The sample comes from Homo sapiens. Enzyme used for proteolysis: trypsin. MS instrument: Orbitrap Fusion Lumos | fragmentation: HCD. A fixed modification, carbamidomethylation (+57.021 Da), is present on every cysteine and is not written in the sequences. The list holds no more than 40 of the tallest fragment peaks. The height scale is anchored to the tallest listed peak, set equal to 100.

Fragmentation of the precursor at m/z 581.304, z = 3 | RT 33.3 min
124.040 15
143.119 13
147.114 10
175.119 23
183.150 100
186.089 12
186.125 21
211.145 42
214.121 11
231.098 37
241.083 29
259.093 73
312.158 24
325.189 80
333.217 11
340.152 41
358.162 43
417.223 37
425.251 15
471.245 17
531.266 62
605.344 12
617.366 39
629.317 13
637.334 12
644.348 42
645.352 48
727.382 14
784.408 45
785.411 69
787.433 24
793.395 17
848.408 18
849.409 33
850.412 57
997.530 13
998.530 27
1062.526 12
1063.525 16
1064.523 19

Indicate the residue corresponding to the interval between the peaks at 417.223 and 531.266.
The two peaks differ by 114.043; this matches asparagine (N), residue mass 114.043.

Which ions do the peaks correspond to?
* 175.119 = y1
* 231.098 = a2
* 241.083 = b2-H2O
* 259.093 = b2
* 325.189 = PIN internal
* 340.152 = b3-H2O
* 358.162 = b3
* 417.223 = y4
* 471.245 = b4
* 531.266 = y5
* 644.348 = y6
* 784.408 = y8-CH4SO
* 848.408 = y8

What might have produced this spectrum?
- EEVLPINVGM(ox)LNGGQR [0.99]

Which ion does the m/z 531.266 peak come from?
The ion observed at m/z 531.266 is y5. It represents the last 5 residues (NGGQR), charge 1+.

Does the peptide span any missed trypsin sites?
No site was missed.